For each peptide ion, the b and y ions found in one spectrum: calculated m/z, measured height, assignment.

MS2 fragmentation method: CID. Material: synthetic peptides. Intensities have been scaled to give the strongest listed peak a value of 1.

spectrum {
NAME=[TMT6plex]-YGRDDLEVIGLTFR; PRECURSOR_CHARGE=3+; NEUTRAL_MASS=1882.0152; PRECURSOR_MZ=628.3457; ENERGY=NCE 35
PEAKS
(303.682 | 0.030) b3 2+
(361.195 | 0.130) b4 2+
(393.234 | 0.010) b1
(418.709 | 1.000) b5 2+
(423.235 | 0.020) y3
(450.255 | 0.020) b2
(467.771 | 0.020) y8 2+
(475.251 | 0.050) b6 2+
(536.319 | 0.030) y4
(539.772 | 0.290) b7 2+
(589.306 | 0.170) b8 2+
(593.341 | 0.200) y5
(606.356 | 0.020) b3
(645.848 | 0.060) b9 2+
(674.359 | 0.140) b10 2+
(706.425 | 0.130) y6
(717.391 | 0.030) y12 2+
(730.901 | 0.060) b11 2+
(745.902 | 0.010) y13 2+
(781.425 | 0.100) b12 2+
(805.493 | 0.130) y7
(854.959 | 0.060) b13 2+
(934.536 | 0.050) y8
(1047.620 | 0.260) y9
(1078.537 | 0.010) b7
(1162.647 | 0.030) y10
(1177.605 | 0.010) b8
}

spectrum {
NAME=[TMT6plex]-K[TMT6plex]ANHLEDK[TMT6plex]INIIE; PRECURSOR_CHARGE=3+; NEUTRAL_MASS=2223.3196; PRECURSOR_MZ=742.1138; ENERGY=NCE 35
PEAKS
(294.218 | 0.036) b1 2+
(329.736 | 0.071) b2 2+
(386.758 | 0.107) b3 2+
(455.287 | 0.464) b4 2+
(488.271 | 0.071) y4
(511.829 | 0.321) b5 2+
(576.351 | 0.250) b6 2+
(587.428 | 0.143) b1
(633.864 | 1.000) b7 2+
(658.465 | 0.071) b2
(726.917 | 0.107) y10 2+
(772.508 | 0.071) b3
(812.493 | 0.179) b8 2+
(869.035 | 0.107) b9 2+
(909.567 | 0.071) b4
(926.056 | 0.107) b10 2+
(958.613 | 0.286) y6
(982.598 | 0.143) b11 2+
(1039.141 | 0.071) b12 2+
(1073.640 | 0.107) y7
(1202.683 | 0.107) y8
(1315.767 | 0.071) y9
}

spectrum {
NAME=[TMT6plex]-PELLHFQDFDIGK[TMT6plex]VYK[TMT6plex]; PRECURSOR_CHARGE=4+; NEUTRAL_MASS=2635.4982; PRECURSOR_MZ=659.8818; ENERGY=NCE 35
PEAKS
(376.276 | 0.060) y1
(410.250 | 0.520) b5 2+
(456.266 | 0.120) b2
(483.784 | 0.110) b6 2+
(498.336 | 0.080) y4 2+
(526.847 | 0.510) y5 2+
(539.339 | 0.180) y2
(547.813 | 0.260) b7 2+
(557.655 | 0.010) y10 3+
(569.350 | 0.300) b3
(583.389 | 0.950) y6 2+
(605.327 | 0.450) b8 2+
(606.678 | 0.110) y11 3+
(638.407 | 0.120) y3
(640.903 | 0.400) y7 2+
(652.365 | 0.050) y12 3+
(667.040 | 0.070) b13 3+
(678.861 | 0.050) b9 2+
(682.434 | 0.810) b4
(690.059 | 0.020) y13 3+
(700.063 | 0.040) b14 3+
(714.437 | 0.760) y8 2+
(727.754 | 0.100) y14 3+
(736.375 | 0.540) b10 2+
(754.417 | 0.040) b15 3+
(771.950 | 1.000) y9 2+
(792.917 | 0.060) b11 2+
(819.493 | 0.340) b5
(821.427 | 0.070) b12 2+
(835.980 | 0.700) y10 2+
(909.514 | 0.790) y11 2+
(966.561 | 0.050) b6
(978.043 | 0.050) y12 2+
(1034.585 | 0.020) y13 2+
(1052.687 | 0.020) y5
}

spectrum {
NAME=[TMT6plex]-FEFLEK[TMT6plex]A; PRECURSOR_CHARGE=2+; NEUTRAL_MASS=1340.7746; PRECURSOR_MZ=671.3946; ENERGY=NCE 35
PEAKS
(377.239 | 0.280) b1
(447.313 | 0.570) y2
(506.281 | 0.770) b2
(576.355 | 0.320) y3
(626.871 | 1.000) b6 2+
(653.350 | 0.400) b3
(689.440 | 0.300) y4
(766.434 | 0.280) b4
(836.508 | 0.620) y5
(895.476 | 0.490) b5
(965.551 | 0.400) y6
}

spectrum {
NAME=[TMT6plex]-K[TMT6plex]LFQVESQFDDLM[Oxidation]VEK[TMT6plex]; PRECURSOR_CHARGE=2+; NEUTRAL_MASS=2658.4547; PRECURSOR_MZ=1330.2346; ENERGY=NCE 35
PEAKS
(505.318 | 0.091) y2
(587.428 | 0.182) b1
(604.387 | 0.091) y3
(700.512 | 0.091) b2
(847.581 | 0.091) b3
(864.506 | 0.364) y5
(955.027 | 0.091) b12 2+
(975.639 | 0.273) b4
(979.533 | 0.455) y6
(1074.708 | 0.273) b5
(1142.600 | 0.091) b15 2+
(1203.750 | 0.364) b6
(1241.629 | 0.091) y8
(1418.841 | 0.182) b8
(1456.719 | 0.273) y10
(1565.909 | 0.091) b9
(1585.762 | 0.182) y11
(1680.936 | 0.909) b10
(1795.963 | 1.000) b11
(1909.047 | 0.182) b12
}

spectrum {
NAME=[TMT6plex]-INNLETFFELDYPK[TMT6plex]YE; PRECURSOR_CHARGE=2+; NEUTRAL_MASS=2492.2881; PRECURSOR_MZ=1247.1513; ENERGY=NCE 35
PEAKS
(457.297 | 0.030) b2
(571.340 | 0.080) b3
(643.329 | 0.020) y8 2+
(668.382 | 0.060) y3
(684.424 | 0.070) b4
(716.864 | 0.050) y9 2+
(765.434 | 0.650) y4
(790.398 | 0.080) y10 2+
(813.467 | 0.170) b5
(840.922 | 0.040) y11 2+
(905.443 | 0.100) y12 2+
(914.514 | 0.160) b6
(928.498 | 1.000) y5
(961.985 | 0.090) y13 2+
(1019.006 | 0.080) y14 2+
(1043.525 | 0.260) y6
(1061.583 | 0.230) b7
(1076.028 | 0.140) y15 2+
(1092.093 | 0.270) b14 2+
(1156.609 | 0.240) y7
(1173.625 | 0.660) b15 2+
(1208.651 | 0.300) b8
(1285.651 | 0.080) y8
(1337.694 | 0.100) b9
(1432.720 | 0.220) y9
(1450.778 | 0.120) b10
(1565.805 | 0.370) b11
(1579.788 | 0.110) y10
(1680.836 | 0.140) y11
(1728.868 | 0.090) b12
(1809.878 | 0.090) y12
(1922.963 | 0.100) y13
}

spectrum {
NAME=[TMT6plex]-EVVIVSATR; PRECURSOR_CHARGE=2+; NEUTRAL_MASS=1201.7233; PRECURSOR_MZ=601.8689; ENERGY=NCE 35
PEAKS
(175.119 | 0.100) y1
(276.167 | 0.050) y2
(347.204 | 0.050) y3
(359.213 | 0.780) b1
(434.236 | 0.160) y4
(458.281 | 0.570) b2
(533.304 | 0.250) y5
(557.350 | 0.830) b3
(646.388 | 0.470) y6
(670.434 | 1.000) b4
(745.457 | 0.740) y7
(769.502 | 0.850) b5
(844.525 | 0.980) y8
(856.534 | 0.400) b6
(927.571 | 0.130) b7
(1028.619 | 0.270) b8
}

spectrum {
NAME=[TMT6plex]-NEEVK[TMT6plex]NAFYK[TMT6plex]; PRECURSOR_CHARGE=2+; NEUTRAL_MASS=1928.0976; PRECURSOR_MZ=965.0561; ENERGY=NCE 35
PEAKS
(344.213 | 0.100) b1
(376.276 | 0.700) y1
(473.256 | 0.340) b2
(529.816 | 0.030) b5 2+
(539.339 | 0.660) y2
(586.837 | 0.280) b6 2+
(602.298 | 0.610) b3
(614.876 | 0.220) y6 2+
(622.356 | 0.160) b7 2+
(664.411 | 0.610) y7 2+
(686.407 | 0.560) y3
(695.890 | 0.340) b8 2+
(701.367 | 0.410) b4
(728.932 | 0.480) y8 2+
(757.445 | 0.480) y4
(777.422 | 0.420) b9 2+
(793.453 | 0.230) y9 2+
(871.488 | 0.840) y5
(1058.625 | 0.470) b5
(1172.668 | 0.620) b6
(1228.745 | 0.720) y6
(1243.705 | 0.570) b7
(1327.814 | 0.570) y7
(1390.773 | 0.640) b8
(1456.856 | 0.430) y8
(1553.836 | 1.000) b9
(1585.899 | 0.180) y9
}

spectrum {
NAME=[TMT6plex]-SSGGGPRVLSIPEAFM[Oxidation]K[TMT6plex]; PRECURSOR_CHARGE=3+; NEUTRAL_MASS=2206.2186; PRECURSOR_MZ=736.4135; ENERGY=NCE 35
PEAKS
(564.322 | 0.500) b10 2+
(620.864 | 1.000) b11 2+
(769.430 | 0.500) b14 2+
(842.965 | 0.250) b15 2+
(967.512 | 0.500) y6
(1240.721 | 0.250) b11
}

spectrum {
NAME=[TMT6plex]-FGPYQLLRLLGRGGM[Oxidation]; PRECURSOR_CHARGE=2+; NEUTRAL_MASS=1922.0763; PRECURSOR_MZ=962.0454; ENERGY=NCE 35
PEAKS
(377.239 | 0.067) b1
(434.260 | 0.033) b2
(602.856 | 0.067) b8 2+
(606.303 | 0.033) y6
(694.376 | 0.033) b4
(715.940 | 0.067) b10 2+
(744.450 | 0.100) b11 2+
(745.419 | 0.067) y13 2+
(773.930 | 0.100) y14 2+
(822.435 | 0.833) b5
(851.012 | 0.167) b13 2+
(875.488 | 0.100) y8
(879.522 | 1.000) b14 2+
(935.519 | 0.133) b6
(1048.603 | 0.067) b7
(1204.704 | 0.100) b8
(1430.872 | 0.100) b10
(1487.894 | 0.033) b11
}

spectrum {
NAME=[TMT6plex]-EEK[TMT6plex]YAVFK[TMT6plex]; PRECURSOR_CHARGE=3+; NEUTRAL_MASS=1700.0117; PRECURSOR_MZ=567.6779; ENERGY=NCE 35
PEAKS
(188.642 | 0.030) y1 2+
(262.176 | 0.020) y2 2+
(311.710 | 0.020) y3 2+
(347.228 | 0.030) y4 2+
(359.213 | 0.130) b1
(376.276 | 0.240) y1
(423.260 | 0.250) b3 2+
(428.760 | 0.010) y5 2+
(488.255 | 0.350) b2
(504.792 | 0.590) b4 2+
(523.344 | 0.570) y2
(540.310 | 1.000) b5 2+
(589.845 | 0.660) b6 2+
(607.389 | 0.450) y6 2+
(622.413 | 0.380) y3
(663.379 | 0.250) b7 2+
(671.910 | 0.480) y7 2+
(693.450 | 0.260) y4
(845.513 | 0.020) b3
(856.513 | 0.110) y5
(1008.577 | 0.020) b4
(1079.614 | 0.020) b5
(1178.682 | 0.030) b6
(1325.751 | 0.020) b7
}

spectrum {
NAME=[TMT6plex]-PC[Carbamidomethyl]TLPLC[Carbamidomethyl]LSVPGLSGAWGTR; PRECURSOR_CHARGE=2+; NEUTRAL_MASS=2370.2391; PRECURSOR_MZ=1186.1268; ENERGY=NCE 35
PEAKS
(487.254 | 0.110) b2
(519.267 | 0.020) y4
(588.301 | 0.280) b3
(590.305 | 0.020) y5
(647.326 | 0.030) y6
(701.385 | 0.450) b4
(734.358 | 0.050) y7
(798.438 | 0.030) b5
(847.442 | 0.030) y8
(892.480 | 0.010) y17 2+
(904.464 | 0.050) y9
(911.522 | 0.090) b6
(943.004 | 0.020) y18 2+
(1001.516 | 1.000) y10
(1023.019 | 0.010) y19 2+
(1071.553 | 0.160) b7
(1100.585 | 0.120) y11
(1271.669 | 0.220) b9
(1300.701 | 0.120) y13
(1370.737 | 0.330) b10
(1460.731 | 0.130) y14
(1524.812 | 0.020) b12
(1573.816 | 0.040) y15
(1637.896 | 0.030) b13
(1670.868 | 0.970) y16
(1783.952 | 0.100) y17
(1852.986 | 0.020) b16
(1885.000 | 0.040) y18
}

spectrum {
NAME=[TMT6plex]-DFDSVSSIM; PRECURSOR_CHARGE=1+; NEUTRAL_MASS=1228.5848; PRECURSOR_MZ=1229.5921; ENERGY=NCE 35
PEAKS
(345.197 | 0.023) b1
(492.266 | 0.080) b2
(607.292 | 1.000) b3
(694.325 | 0.386) b4
(793.393 | 0.545) b5
(880.425 | 0.443) b6
(967.457 | 0.693) b7
(1080.541 | 0.670) b8
}